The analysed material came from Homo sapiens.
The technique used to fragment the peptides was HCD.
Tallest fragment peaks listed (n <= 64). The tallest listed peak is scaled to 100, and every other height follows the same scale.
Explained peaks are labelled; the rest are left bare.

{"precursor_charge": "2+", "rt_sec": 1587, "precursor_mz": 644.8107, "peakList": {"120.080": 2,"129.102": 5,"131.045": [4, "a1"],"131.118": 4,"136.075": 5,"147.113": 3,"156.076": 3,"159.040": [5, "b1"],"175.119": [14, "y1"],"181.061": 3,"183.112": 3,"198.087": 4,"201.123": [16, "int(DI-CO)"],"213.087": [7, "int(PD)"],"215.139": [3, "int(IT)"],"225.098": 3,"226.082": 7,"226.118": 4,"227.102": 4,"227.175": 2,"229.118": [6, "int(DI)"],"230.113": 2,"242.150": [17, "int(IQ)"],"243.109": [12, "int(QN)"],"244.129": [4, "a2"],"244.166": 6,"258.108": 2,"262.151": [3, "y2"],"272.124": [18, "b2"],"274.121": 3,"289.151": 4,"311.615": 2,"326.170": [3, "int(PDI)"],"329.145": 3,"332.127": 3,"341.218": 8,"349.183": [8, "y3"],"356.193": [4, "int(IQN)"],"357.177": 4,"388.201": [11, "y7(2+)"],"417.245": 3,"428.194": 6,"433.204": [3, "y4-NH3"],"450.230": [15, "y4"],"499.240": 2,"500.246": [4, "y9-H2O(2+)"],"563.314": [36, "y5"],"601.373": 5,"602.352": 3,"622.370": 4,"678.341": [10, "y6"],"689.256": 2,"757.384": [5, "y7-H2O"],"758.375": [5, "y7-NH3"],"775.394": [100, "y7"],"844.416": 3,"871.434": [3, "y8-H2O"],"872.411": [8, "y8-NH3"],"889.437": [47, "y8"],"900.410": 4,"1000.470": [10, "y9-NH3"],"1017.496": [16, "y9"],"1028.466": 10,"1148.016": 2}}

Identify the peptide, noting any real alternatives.
1) (+43.01)-DIQNPDITSSR, high, 99%

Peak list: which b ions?
b1 and b2.